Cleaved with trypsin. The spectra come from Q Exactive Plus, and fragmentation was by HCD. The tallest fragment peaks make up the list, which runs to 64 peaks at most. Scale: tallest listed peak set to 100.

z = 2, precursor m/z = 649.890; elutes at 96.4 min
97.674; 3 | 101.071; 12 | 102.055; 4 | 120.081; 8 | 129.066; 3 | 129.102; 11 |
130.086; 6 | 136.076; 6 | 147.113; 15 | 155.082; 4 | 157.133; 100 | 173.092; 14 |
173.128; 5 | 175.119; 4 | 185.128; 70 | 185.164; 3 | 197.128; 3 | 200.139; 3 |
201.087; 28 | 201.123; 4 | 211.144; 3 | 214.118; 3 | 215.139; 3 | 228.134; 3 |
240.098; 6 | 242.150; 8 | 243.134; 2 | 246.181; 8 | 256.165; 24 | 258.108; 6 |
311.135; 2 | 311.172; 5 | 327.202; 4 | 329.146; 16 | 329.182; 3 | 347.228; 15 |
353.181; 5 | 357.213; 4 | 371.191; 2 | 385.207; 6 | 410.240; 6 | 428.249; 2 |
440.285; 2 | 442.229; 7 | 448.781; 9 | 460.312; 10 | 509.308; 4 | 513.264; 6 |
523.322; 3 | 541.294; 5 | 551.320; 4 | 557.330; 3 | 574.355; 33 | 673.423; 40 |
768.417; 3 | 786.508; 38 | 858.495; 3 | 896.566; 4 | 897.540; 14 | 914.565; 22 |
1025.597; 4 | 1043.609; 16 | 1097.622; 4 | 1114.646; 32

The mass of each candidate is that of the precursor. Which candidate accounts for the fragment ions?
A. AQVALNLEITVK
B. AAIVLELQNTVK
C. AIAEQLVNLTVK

Answer: C
Matches (b and y ions) = 4 for A, 5 for B and 14 for C.

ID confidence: near certain, 99%
Annotation: 101.07 immonium Q, 102.06 immonium E, 129.10 y1-H2O, 130.09 y1-NH3, 147.11 y1, 157.13 a2, 173.09 internal AE-CO, 173.13 internal TV-CO, 185.13 b2, 197.13 internal LT-H2O, 200.14 internal NL-CO, 201.09 internal AE, 201.12 internal TV, 214.12 internal VN, 215.14 internal LT, 228.13 internal NL, 240.10 internal EQ-H2O, 242.15 internal QL, 246.18 y2, 256.17 b3, 258.11 internal EQ, 311.14 internal AEQ-H2O, 311.17 internal NLT-H2O, 327.20 internal LVN, 329.15 internal AEQ, 329.18 internal NLT, 347.23 y3, 353.18 internal EQL-H2O, 357.21 a4, 371.19 internal EQL, 385.21 b4, 428.25 internal VNLT, 440.29 internal LVNL, 442.23 internal IAEQ, 448.78 y8-H2O++, 460.31 y4, 513.26 b5, 557.33 y5-NH3, 574.36 y5, 673.42 y6, 786.51 y7, 897.54 y8-NH3, 914.57 y8, 1025.60 y9-H2O, 1043.61 y9, 1097.62 y10-NH3, 1114.65 y10